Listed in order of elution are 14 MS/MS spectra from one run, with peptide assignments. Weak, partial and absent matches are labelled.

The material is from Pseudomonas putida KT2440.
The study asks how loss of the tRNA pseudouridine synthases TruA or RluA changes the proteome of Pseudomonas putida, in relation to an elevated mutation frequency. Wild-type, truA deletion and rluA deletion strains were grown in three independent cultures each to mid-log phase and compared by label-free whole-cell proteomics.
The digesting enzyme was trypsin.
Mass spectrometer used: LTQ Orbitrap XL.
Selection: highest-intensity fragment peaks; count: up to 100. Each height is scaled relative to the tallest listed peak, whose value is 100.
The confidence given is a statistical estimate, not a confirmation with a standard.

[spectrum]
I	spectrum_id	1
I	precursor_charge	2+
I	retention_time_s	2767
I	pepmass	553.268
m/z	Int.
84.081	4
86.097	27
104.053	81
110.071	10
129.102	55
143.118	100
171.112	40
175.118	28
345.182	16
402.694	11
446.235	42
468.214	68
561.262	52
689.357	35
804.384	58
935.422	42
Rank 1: GLMDKDAAER
Confidence: very strong, 99%
Other contenders: n/a
PTMs: none | Formula: C44H76N14O17S | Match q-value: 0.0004
Fragment ions: 175.118 is y(1), 446.235 is y(4), 561.262 is y(5), 689.357 is y(6), 345.182 is y(6)^2, 804.384 is y(7), 402.694 is y(7)^2, 935.422 is y(8), 468.214 is y(8)^2, 171.112 is b(2), 143.118 is a(2), 84.081 is immonium K-NH3, 86.097 is immonium L/I, 104.053 is immonium M

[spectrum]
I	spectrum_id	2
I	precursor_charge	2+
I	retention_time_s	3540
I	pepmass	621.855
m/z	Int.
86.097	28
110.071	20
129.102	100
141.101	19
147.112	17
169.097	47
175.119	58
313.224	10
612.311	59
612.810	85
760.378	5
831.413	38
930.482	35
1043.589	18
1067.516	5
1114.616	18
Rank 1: KAIVAEVNEAAK
Confidence: very strong, 99%
Other contenders: n/a
PTMs: none | Formula: C54H95N15O18 | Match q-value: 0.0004
Fragment ions: 147.112 is y(1), 760.378 is y(7), 831.413 is y(8), 930.482 is y(9), 1043.589 is y(10), 1114.616 is y(11), 313.224 is b(3), 129.102 is y(1)-H2O, 86.097 is immonium L/I

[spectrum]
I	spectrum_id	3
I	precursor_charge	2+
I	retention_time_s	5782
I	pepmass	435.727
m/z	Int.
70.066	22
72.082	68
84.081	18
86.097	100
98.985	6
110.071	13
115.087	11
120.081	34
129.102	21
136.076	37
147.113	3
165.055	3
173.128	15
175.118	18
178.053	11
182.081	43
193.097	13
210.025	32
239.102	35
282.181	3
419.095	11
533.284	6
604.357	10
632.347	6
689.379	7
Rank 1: QRFTVGY
Confidence: strong, 90%
Other contenders: n/a
PTMs: none | Formula: C40H59N11O11 | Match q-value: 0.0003
Fragment ions: 182.081 is y(1), 239.102 is y(2), 533.284 is b(4), 632.347 is b(5), 689.379 is b(6), 604.357 is a(5), 72.082 is immonium V, 120.081 is immonium F, 136.076 is immonium Y

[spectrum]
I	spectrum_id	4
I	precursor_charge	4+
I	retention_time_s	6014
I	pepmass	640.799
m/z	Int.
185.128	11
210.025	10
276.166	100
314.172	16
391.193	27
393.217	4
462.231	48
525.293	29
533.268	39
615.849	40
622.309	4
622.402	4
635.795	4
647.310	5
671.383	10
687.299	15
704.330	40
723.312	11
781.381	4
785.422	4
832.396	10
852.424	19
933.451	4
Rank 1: ADEQLNEKDLNVEETGAGNAADTR
Confidence: strong, 90%
Other contenders: n/a
PTMs: none | Formula: C102H166N32O45 | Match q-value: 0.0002
Fragment ions: 276.166 is y(2), 391.193 is y(3), 462.231 is y(4), 533.268 is y(5), 647.310 is y(6), 704.330 is y(7), 832.396 is y(9), 635.795 is b(11)^2, 687.299 is y(7)-NH3

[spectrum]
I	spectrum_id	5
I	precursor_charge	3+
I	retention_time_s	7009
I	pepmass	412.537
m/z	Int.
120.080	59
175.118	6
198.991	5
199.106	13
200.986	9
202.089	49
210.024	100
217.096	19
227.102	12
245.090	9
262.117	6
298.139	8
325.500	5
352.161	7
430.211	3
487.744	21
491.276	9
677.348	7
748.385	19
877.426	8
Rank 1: FNPEAWGMKR
Confidence: very strong, 99%
Other contenders: n/a
PTMs: none | Formula: C56H82N16O14S | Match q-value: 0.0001
Fragment ions: 175.118 is y(1), 491.276 is y(4), 677.348 is y(5), 748.385 is y(6), 877.426 is y(7), 487.744 is y(8)^2, 325.500 is y(8)^3, 262.117 is b(2), 430.211 is y(7)-H2O^2, 245.090 is b(2)-NH3, 298.139 is int PEA, 120.080 is immonium F

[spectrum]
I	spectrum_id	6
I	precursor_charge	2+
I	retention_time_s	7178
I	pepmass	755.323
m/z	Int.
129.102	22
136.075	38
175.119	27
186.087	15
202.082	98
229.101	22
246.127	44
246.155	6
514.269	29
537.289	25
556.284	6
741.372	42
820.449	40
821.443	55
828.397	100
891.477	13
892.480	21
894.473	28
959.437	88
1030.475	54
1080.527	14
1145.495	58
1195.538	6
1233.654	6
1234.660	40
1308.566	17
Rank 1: SNYDAMSGQFYAR
Confidence: very strong, 99%
Other contenders: n/a
PTMs: none | Formula: C65H92N18O22S | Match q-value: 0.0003
Fragment ions: 175.119 is y(1), 246.155 is y(2), 556.284 is y(4), 741.372 is y(6), 828.397 is y(7), 959.437 is y(8), 1030.475 is y(9), 1145.495 is y(10), 1308.566 is y(11), 202.082 is b(2), 186.087 is int GQ, 136.075 is immonium Y

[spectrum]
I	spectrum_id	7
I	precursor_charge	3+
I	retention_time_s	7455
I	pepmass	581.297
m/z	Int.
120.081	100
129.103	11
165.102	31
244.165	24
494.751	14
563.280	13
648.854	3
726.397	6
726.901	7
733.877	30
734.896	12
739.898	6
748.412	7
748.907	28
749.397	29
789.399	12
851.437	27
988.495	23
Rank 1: FQDLLHHGGFNVTTR
Confidence: strong, 90%
Other contenders: n/a
PTMs: none | Formula: C78H116N24O22 | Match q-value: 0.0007
Fragment ions: 851.437 is y(8), 988.495 is y(9), 494.751 is y(9)^2, 563.280 is y(10)^2, 733.877 is y(13)^2, 789.399 is y(14)-NH3^2, 120.081 is immonium F

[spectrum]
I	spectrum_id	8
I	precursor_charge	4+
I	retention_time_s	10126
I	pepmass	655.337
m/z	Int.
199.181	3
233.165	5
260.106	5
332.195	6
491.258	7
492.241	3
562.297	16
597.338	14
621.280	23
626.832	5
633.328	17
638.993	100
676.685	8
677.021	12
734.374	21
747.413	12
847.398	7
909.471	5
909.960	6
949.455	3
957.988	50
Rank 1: GAMFALLPGGSHLNPHRDPFAGSLR
Confidence: strong, 90%
Other contenders: n/a
PTMs: none | Formula: C117H180N36O31S | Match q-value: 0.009
Fragment ions: 747.413 is y(7), 909.471 is y(17)^2, 957.988 is y(18)^2, 638.993 is y(18)^3, 676.685 is y(19)^3, 260.106 is b(3), 626.832 is b(13)^2, 633.328 is y(6)-NH3, 332.195 is int FAL, 677.021 is y(19)^3 13C

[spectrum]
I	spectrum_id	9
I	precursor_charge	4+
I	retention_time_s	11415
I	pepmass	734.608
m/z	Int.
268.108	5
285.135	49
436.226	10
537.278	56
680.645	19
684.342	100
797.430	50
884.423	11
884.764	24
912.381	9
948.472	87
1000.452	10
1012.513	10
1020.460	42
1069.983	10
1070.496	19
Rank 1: FHTTDYFKPSRPFNADDVLFTFNR
Confidence: strong, 90%
Other contenders: n/a
PTMs: none | Formula: C137H191N35O38 | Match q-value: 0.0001
Fragment ions: 436.226 is y(3), 537.278 is y(4), 684.342 is y(5), 797.430 is y(6), 948.472 is y(16)^2, 1012.513 is y(17)^2, 884.423 is y(22)^3, 285.135 is b(2), 912.381 is b(7), 1020.460 is b(17)^2, 680.645 is b(17)^3, 1069.983 is b(18)^2, 884.764 is y(22)^3 13C

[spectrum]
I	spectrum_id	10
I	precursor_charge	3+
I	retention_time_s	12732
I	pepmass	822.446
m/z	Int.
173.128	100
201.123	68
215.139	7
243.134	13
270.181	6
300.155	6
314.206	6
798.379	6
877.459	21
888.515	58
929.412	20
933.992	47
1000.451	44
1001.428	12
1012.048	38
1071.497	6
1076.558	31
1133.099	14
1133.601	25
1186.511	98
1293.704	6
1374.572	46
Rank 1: SILEGVLLDTMYEIPSKKDVSK
Confidence: strong, 90%
Other contenders: n/a
PTMs: none | Formula: C110H185N25O36S | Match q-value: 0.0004
Fragment ions: 888.515 is y(8), 1293.704 is y(11), 877.459 is y(15)^2, 933.992 is y(16)^2, 1012.048 is y(18)^2, 1076.558 is y(19)^2, 1133.099 is y(20)^2, 201.123 is b(2), 314.206 is b(3), 173.128 is a(2), 215.139 is int LE-CO, 243.134 is int LE, 270.181 is int GVL, 300.155 is int LEG, 1133.601 is y(20)^2 13C

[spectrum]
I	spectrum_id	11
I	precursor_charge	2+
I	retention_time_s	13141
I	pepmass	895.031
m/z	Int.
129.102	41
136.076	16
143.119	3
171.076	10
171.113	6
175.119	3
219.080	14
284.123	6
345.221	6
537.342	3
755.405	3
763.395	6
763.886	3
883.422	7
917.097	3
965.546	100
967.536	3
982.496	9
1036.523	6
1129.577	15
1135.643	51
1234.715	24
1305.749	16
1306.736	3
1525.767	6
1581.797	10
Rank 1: LGITVAVGLPLPTPDGLR
Confidence: very weak, 30%
Other contenders: LGITVAVGLPLPTPDGIR (very weak, 30%); LGLTVAVGLPLPTPDGIR (very weak, 30%)
I/L variants: identical fragment masses.
Fragment ions (best match): 175.119 is y(1), 345.221 is y(3), 755.405 is y(7), 965.546 is y(9), 1135.643 is y(11), 1234.715 is y(12), 1305.749 is y(13), 171.113 is b(2), 537.342 is b(6)-H2O, 143.119 is a(2)

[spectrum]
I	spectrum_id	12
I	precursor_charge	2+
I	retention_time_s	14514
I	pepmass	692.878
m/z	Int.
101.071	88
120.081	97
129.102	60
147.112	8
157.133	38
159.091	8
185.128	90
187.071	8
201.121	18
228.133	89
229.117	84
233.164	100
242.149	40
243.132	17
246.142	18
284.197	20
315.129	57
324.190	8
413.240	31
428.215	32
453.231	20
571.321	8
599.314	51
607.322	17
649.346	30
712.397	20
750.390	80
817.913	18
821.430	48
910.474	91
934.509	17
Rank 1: ALVEWIGEQLQV
Confidence: very strong, 99%
Other contenders: n/a
PTMs: none | Formula: C64H101N15O19 | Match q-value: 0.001
Fragment ions: 246.142 is y(2), 185.128 is b(2), 284.197 is b(3), 413.240 is b(4), 599.314 is b(5), 712.397 is b(6), 228.133 is y(2)-H2O, 229.117 is y(2)-NH3, 157.133 is a(2), 571.321 is a(5), 315.129 is int GEQ, 428.215 is int IGEQ, 101.071 is immonium Q, 159.091 is immonium W

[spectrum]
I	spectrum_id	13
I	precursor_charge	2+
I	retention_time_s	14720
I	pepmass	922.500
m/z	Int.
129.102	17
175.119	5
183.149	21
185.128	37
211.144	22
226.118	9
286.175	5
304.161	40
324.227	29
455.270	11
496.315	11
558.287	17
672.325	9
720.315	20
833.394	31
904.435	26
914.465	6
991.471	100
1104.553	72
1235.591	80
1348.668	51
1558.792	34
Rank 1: IATPILMISALSDVDER
Confidence: very strong, 99%
Other contenders: n/a
PTMs: none | Formula: C80H138N20O27S | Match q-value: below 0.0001
Fragment ions: 175.119 is y(1), 304.161 is y(2), 720.315 is y(6), 833.394 is y(7), 904.435 is y(8), 991.471 is y(9), 1104.553 is y(10), 1235.591 is y(11), 1348.668 is y(12), 185.128 is b(2), 286.175 is b(3), 496.315 is b(5), 183.149 is int PI-CO, 211.144 is int PI, 324.227 is int PIL, 455.270 is int PILM

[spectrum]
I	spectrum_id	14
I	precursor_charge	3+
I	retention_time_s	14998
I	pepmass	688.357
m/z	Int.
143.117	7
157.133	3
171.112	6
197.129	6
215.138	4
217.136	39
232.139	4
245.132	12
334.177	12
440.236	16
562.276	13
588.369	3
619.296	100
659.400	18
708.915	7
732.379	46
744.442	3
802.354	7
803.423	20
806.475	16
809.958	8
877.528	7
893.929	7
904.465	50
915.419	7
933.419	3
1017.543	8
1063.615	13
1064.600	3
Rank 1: MISSQEVGTLITALGC[Carbamidomethyl]GIGR
Confidence: strong, 90%
Other contenders: n/a
PTMs: carbamidomethylation on C16 | Formula: C86H151N25O29S2 | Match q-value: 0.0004
Fragment ions: 232.139 is y(2), 562.276 is y(5), 619.296 is y(6), 732.379 is y(7), 803.423 is y(8), 904.465 is y(9), 1017.543 is y(10), 245.132 is b(2), 915.419 is b(9)-H2O, 217.136 is a(2), 143.117 is int LG-CO, 171.112 is int LG, 197.129 is int TL-H2O, 215.138 is int TL